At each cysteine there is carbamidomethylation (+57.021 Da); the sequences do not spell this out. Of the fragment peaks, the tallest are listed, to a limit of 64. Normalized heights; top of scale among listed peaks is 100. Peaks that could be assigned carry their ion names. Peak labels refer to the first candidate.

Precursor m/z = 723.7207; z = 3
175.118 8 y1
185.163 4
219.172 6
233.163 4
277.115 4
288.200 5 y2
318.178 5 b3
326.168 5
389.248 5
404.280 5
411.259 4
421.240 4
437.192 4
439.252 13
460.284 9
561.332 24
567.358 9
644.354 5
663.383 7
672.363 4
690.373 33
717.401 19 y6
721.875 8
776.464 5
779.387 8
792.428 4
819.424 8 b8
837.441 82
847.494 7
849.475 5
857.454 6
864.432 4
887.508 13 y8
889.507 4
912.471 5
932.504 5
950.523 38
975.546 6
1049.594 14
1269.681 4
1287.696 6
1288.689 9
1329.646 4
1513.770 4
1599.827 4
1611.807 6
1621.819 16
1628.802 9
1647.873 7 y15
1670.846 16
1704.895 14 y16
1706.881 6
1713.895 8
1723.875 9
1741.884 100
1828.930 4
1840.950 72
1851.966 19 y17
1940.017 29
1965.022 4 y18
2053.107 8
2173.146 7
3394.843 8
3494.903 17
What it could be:
1) GFLFGPSLAQELGLGCVLIR with a sodium ion in place of a proton (+21.982 Da); the site is not settled (prob. 40%)

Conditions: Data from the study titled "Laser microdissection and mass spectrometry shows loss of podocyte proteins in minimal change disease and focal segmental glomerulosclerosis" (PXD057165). organism=Homo sapiens. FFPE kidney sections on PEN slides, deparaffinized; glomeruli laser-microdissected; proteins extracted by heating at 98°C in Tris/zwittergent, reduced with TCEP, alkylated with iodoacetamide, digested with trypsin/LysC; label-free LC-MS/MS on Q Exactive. Digestion of the proteins employed trypsin. The measurements were made on Q Exactive.